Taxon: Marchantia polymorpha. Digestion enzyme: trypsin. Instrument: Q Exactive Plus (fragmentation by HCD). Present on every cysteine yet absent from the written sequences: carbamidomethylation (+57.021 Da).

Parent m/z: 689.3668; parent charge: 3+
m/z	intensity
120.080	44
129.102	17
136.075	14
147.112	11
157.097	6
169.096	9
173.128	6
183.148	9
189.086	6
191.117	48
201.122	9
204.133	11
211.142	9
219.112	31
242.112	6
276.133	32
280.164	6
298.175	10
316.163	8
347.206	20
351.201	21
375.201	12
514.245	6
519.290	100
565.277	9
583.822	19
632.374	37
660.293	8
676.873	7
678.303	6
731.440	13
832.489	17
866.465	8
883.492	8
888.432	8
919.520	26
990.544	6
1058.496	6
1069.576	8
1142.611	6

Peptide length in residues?
The peptide is 21 residues long.

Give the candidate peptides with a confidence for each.
AFGVSESPLSTASTVIPAFGK (confidence 99%)

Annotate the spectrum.
120.080,F immonium
129.102,y(1)-H2O
147.112,y(1)
157.097,int(GV)
169.096,int(PA)
173.128,int(LS-CO)
183.148,int(PL-CO)
189.086,int(ST)
191.117,a(2)
201.122,int(LS)
204.133,y(2)
211.142,int(PL)
219.112,b(2)
276.133,b(3)
280.164,int(SPL-H2O)
298.175,int(SPL)
316.163,int(PAF)
347.206,a(4)
351.201,y(3)
375.201,b(4)
519.290,y(5)
632.374,y(6)
660.293,b(7)-H2O
678.303,b(7)
731.440,y(7)
832.489,y(8)
919.520,y(9)

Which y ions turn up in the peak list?
y1, y2, y3, y5, y6, y7, y8 and y9.

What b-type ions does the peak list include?
b2, b3, b4 and b7.

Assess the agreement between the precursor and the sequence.
Using the theoretical m/z of 689.3650, one obtains an error of +2.6 ppm.